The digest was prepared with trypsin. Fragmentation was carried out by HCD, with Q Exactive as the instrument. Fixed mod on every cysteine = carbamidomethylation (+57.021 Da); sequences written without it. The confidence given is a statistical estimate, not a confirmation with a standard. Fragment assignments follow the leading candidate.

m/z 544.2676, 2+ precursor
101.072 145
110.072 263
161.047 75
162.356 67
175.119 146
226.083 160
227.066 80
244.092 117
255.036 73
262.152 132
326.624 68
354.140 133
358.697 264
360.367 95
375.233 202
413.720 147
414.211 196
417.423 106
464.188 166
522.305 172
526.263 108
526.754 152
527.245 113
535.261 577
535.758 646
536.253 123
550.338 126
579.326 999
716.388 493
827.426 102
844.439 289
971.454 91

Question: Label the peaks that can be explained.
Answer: 579.326 y5, 535.758 prec-NH3++, 535.261 prec-H2O++, 716.388 y6, 844.439 y7, 358.697 y6++, 110.072 imm H, 375.233 y3, 414.211 y7-NH3++, 522.305 y4, 226.083 b2-H2O, 413.720 y7-H2O++, 175.119 y1, 101.072 a1, 354.140 b3-H2O, 262.152 y2, 244.092 b2, 827.426 y7-NH3, 227.066 b2-NH3

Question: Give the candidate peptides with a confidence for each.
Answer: QDQHGFISR 99%

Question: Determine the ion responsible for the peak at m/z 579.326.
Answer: m/z 579.326 is y5: the last 5 residues (GFISR), charge 1+.

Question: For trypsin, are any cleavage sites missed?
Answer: None present.

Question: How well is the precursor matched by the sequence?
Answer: Since the calculated m/z is 544.2676, the error works out to 0.0 ppm.

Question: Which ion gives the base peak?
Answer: m/z 579.326 is due to y5, that is, the last 5 residues (GFISR), charge 1+.